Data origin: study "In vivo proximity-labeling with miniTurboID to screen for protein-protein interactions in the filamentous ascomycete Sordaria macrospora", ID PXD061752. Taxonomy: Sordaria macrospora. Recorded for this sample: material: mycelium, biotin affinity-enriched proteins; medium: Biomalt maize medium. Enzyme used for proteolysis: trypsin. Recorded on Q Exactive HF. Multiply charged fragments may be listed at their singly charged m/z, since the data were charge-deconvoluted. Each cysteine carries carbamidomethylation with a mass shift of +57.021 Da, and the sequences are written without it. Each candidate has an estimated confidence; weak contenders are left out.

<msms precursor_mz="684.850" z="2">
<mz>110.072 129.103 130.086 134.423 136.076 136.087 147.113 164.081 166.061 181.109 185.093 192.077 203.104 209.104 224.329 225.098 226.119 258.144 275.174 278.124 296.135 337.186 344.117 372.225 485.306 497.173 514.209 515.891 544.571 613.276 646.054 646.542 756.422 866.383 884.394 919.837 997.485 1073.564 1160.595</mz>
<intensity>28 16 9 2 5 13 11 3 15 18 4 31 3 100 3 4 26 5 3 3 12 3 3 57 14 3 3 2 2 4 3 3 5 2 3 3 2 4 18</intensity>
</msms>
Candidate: AHSSMVGVDLPQK
Estimated probability: 99%
Elemental formula: C58H97N17O19S
Calculated mass: 1367.6867 Da
Share of listed intensity explained: 78%
Backbone bonds with an ion: 8 of 12
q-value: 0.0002
Protein match: Phosphoglycerate kinase (SMACR_03048, A0A8S8ZW14)
Neutral mass: 1367.685 Da
Fragment assignments: 110.072 immonium H; 129.103 y1-H2O; 130.086 y1-NH3; 147.113 y1; 181.109 a2; 209.104 b2; 225.098 internal HS; 226.119 internal PQ; 258.144 y2-NH3; 275.174 y2; 278.124 b3-H2O; 296.135 b3; 372.225 y3; 485.306 y4; 514.209 b5; 613.276 b6; 756.422 y7; 866.383 b9-H2O; 884.394 b9; 997.485 b10; 1073.564 y10; 1160.595 y11